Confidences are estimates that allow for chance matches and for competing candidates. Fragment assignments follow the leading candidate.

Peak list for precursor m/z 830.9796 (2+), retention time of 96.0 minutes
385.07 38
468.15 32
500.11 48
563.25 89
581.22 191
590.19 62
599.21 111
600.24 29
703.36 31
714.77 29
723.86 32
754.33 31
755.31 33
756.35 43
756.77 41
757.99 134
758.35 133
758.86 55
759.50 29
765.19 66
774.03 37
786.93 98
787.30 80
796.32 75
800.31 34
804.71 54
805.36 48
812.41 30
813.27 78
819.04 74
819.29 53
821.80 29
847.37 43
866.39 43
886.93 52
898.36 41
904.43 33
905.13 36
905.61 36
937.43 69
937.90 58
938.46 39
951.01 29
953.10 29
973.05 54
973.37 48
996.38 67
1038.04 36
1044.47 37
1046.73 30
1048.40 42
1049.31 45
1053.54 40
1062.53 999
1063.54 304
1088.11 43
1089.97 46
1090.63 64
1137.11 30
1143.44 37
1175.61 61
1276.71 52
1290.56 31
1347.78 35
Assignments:
590.19: y6
703.36: y7 +L
866.39: y8 +Y
1062.53: y10 +PV
1175.61: y11 +L
1276.71: y12 +T
1347.78: y13 +A
723.86: y14++ +V
599.21: b6
1044.47: y10-H2O
468.15: b5-H2O
581.22: b6-H2O
1053.54: b10-H2O
600.24: b6 13C
1063.54: y10 13C
Putative peptide: TLVATLPVYLN(deam)ALSGK, 90%
Modifications: deamidation on N11
Calculated monoisotopic mass: 1659.9447 Da
Error: -0.0 ppm
Explained intensity: 45%
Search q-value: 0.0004
Precursor neutral mass: 1659.945 Da
Residues the ladder does not order: T1-L2, P7-V8, N11-K16

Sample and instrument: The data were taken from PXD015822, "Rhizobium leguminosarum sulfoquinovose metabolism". Organism(s): Rhizobium cf. leguminosarum. Cleavage enzyme: trypsin. Precursors were fragmented using CID; instrument: LTQ Orbitrap Elite. Fragment m/z values are accurate only to about 0.5.